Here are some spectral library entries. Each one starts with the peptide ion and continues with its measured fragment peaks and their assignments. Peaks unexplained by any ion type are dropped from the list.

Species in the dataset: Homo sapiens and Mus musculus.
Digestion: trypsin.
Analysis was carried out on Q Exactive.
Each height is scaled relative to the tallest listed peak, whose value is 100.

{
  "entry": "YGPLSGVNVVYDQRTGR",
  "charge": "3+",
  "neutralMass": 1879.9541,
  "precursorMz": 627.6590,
  "ions": [[136.075,27,"imm Y"],[155.081,8,"int(GP)"],[175.119,4,"y1"],[183.149,22,"int(PL-28)"],[193.097,3,"a2"],[201.122,3,"int(LS)"],[211.143,8,"int(PL)"],[221.091,4,"b2"],[268.164,3,"int(GPL)"],[298.174,3,"int(PLS)"],[309.176,13,"y5(2+)"],[318.144,5,"b3"],[355.198,3,"int(GPLS)"],[497.755,3,"y8(2+)"],[547.290,3,"y9(2+)"],[554.295,15,"y15(3+)"],[604.312,11,"y10(2+)"],[617.347,8,"y5"],[621.982,2,"p-17(3+)"],[653.846,7,"y11(2+)"],[682.355,38,"y12(2+)"],[716.869,4,"y13-18(2+)"],[717.371,5,"y13-18(2+) M+1"],[725.871,100,"y13(2+)"],[773.904,2,"y14-17(2+)"],[782.414,30,"y14(2+)"],[830.940,13,"y15(2+)"],[859.451,20,"y16(2+)"],[878.408,4,"y7-17"],[977.474,3,"y8-17"]]
}
Assignment confidence: very high

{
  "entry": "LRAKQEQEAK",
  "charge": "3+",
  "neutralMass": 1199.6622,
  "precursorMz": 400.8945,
  "ions": [[84.045,24,"imm E-18"],[84.081,100,"imm K-17"],[86.097,17,"imm L/I"],[101.071,20,"imm Q"],[102.055,21,"imm E"],[129.102,84,"y1-18"],[130.086,40,"y1-17"],[147.112,41,"y1"],[200.139,8,"y2-18"],[218.149,47,"y2"],[240.098,10,"int(QE-18)"],[253.165,14,"b2-17"],[258.108,8,"int(QE)"],[270.192,11,"b2"],[290.190,9,"b5-18(2+)"],[290.685,8,"b5-17(2+)"],[299.195,16,"b5(2+)"],[329.182,9,"y3-18"],[341.229,8,"b3"],[363.715,8,"b6(2+)"],[394.888,10,"p-18(3+)"],[395.220,41,"p-17(3+)"],[419.233,9,"b7-17(2+)"],[427.744,9,"b7(2+)"],[458.228,11,"y4-17"],[469.325,24,"b4"],[475.250,10,"y4"],[483.259,7,"b8-18(2+)"],[483.759,8,"b8-18(2+) M+1"],[492.265,17,"b8(2+)"],[527.784,10,"b9(2+)"],[580.355,8,"b5-17"],[586.281,5,"y5-18"],[597.381,7,"b5"],[604.290,15,"y5"],[715.318,6,"y6-17"],[726.424,6,"b6"]]
}
Assignment confidence: very high